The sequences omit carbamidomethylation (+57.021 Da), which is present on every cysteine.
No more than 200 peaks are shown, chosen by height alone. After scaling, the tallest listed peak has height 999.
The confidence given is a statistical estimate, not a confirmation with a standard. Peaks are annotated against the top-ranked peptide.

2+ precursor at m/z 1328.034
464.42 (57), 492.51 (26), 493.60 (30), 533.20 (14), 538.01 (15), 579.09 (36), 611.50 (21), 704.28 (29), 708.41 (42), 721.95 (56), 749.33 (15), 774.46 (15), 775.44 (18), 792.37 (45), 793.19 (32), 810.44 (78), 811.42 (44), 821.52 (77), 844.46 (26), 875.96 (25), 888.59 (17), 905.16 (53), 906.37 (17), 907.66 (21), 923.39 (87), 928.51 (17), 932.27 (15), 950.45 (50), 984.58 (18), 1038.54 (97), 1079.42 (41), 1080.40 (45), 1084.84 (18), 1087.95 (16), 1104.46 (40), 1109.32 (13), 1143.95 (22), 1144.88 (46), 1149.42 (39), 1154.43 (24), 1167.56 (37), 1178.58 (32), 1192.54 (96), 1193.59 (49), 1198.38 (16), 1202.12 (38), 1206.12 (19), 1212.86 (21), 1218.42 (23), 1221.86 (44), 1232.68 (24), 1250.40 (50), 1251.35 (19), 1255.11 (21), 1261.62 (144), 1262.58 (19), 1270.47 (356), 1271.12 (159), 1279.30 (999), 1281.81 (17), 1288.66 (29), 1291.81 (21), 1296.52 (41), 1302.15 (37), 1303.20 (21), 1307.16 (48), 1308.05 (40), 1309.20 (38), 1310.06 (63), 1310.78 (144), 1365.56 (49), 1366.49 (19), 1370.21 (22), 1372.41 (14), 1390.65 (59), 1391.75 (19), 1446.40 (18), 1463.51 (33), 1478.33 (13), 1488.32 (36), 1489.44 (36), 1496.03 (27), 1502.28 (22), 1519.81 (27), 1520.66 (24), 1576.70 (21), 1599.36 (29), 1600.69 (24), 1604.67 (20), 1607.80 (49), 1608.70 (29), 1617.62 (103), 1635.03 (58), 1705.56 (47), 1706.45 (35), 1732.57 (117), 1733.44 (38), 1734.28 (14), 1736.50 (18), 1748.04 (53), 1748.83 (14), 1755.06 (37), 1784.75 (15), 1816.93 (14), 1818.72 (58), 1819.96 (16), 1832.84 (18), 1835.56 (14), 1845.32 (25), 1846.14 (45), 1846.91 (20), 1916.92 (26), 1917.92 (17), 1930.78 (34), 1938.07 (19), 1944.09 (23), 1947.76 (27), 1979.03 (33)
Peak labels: y4+ 464.42; y5+ 579.09; y6+ 708.41; y7+ 821.52; y8+ 950.45; y9+ 1079.42; y10+ 1192.54; y13+ 1617.62; y14+ 1732.57; y16+ 1916.92; y20++ 1202.12; y21++ 1270.47; b7+ 810.44; b8+ 923.39; b9+ 1038.54; b10+ 1167.56; b12+ 1463.51; b13+ 1576.70; b14+ 1705.56; b16+ 1947.76; y12-H3PO4+ 1390.65; y13-H3PO4+ 1519.81; y13-NH3+ 1600.69; y16-H3PO4+ 1818.72; y21-H2O++ 1261.62; b7-H2O+ 792.37; b10-H2O+ 1149.42; b11-H3PO4+ 1250.40; b12-H3PO4+ 1365.56; b14-H3PO4+ 1607.80; b16-NH3+ 1930.78; b17-H3PO4+ 1979.03; prec-H3PO4++ 1279.30; b7+ M+1 811.42; y10+ M+1 1193.59; b11-H3PO4+ M+1 1251.35; b12-H3PO4+ M+1 1366.49; y12-H3PO4+ M+1 1391.75; y13-H3PO4+ M+1 1520.66; b14-H3PO4+ M+1 1608.70; b14+ M+1 1706.45; y14+ M+1 1733.44; y16+ M+1 1917.92
Candidates:
  DHQETQALDET(ph)DLEELEDMGEK (99%)
Modified residues: phosphorylation on T11
Formula: C104H164N27O50PS
Calculated mass: 2654.0579 Da
Bonds covered: 14 of 21
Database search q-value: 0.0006
Stretches of unproven order: Q3-Q6, T11-D12, M19-K22

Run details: The sample analysed here came from Arabidopsis thaliana. Phosphoproteome analysis of Arabidopsis guard cell protoplasts from wild type and phot1-5 phot2-1 mutant, kept under red light with or without a blue light pulse. The aim is to find which H+-ATPase sites are phosphorylated in response to blue light in a phototropin-dependent way. The protease used was trypsin. For these measurements the instrument was LTQ Orbitrap. Fragment m/z values are accurate only to about 0.5.